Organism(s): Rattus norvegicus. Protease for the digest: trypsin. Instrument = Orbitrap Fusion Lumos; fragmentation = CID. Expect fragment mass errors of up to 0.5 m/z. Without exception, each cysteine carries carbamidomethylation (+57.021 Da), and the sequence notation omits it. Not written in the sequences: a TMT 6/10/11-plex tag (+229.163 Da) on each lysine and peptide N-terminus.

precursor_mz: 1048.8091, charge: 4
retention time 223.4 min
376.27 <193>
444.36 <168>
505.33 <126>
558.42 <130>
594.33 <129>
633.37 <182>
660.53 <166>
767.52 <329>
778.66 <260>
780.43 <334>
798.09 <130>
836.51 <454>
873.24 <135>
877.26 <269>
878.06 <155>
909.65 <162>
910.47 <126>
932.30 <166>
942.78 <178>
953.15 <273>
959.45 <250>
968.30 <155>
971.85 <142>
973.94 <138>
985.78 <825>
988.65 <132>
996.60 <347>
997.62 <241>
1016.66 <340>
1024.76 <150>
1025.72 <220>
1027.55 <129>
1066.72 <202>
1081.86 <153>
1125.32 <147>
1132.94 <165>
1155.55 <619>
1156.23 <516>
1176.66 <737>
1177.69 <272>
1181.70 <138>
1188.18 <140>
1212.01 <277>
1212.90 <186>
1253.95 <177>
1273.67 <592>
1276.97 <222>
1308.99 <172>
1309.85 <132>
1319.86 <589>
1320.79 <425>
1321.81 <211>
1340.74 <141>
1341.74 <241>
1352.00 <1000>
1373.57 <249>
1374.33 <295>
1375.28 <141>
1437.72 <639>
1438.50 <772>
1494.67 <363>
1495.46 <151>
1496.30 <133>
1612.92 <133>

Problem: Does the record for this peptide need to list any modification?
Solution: No, there is none to report.

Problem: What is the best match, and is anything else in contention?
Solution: LSQPEDQAEINTGSALFIDKEQPILSEFQEK, probability 99%

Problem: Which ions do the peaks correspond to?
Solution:
m/z 376.27: y1
m/z 505.33: y2
m/z 558.42: b3
m/z 633.37: y3
m/z 660.53: y9++
m/z 767.52: b5-NH3
m/z 780.43: y4
m/z 877.26: b15-H2O++
m/z 909.65: y5
m/z 942.78: b16++
m/z 996.60: y6
m/z 997.62: y6 isotope
m/z 1027.55: b7
m/z 1081.86: y14++
m/z 1155.55: y15++
m/z 1212.01: y16++
m/z 1308.99: b20++
m/z 1319.86: y9
m/z 1320.79: y9 isotope
m/z 1340.74: b10
m/z 1373.57: b21++
m/z 1437.72: b22++ or b11-NH3
m/z 1612.92: b13